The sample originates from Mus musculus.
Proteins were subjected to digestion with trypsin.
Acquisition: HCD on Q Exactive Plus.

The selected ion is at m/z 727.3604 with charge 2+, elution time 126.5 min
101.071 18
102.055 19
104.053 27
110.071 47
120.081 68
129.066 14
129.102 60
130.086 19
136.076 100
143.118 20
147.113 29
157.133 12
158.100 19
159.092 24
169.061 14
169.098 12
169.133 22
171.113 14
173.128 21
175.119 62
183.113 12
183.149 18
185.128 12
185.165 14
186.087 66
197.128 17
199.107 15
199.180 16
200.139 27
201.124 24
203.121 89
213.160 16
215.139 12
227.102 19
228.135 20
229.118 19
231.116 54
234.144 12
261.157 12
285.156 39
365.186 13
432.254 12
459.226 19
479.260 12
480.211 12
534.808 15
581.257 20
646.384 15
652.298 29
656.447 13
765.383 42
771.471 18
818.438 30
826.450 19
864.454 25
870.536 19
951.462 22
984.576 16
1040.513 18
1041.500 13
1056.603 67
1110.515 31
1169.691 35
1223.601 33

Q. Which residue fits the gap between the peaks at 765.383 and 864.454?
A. Taking the difference yields 99.071, in agreement with valine (V), residue mass 99.068.

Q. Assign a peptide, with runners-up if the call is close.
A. MVIDMVLATDMSK
Chance of being right: 99%

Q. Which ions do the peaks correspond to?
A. 104.053 (immonium M) | 129.102 (y1-H2O) | 130.086 (y1-NH3) | 147.113 (y1) | 203.121 (a2) | 231.116 (b2) | 234.144 (y2) | 365.186 (y3) | 459.226 (b4) | 480.211 (y4) | 581.257 (y5) | 652.298 (y6) | 765.383 (y7) | 864.454 (y8) | 1110.515 (y10) | 1223.601 (y11)

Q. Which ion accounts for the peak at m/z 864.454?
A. The ion at m/z 864.454 is y8, corresponding to the last 8 residues (VLATDMSK), charge 1+.

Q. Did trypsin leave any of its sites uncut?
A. No.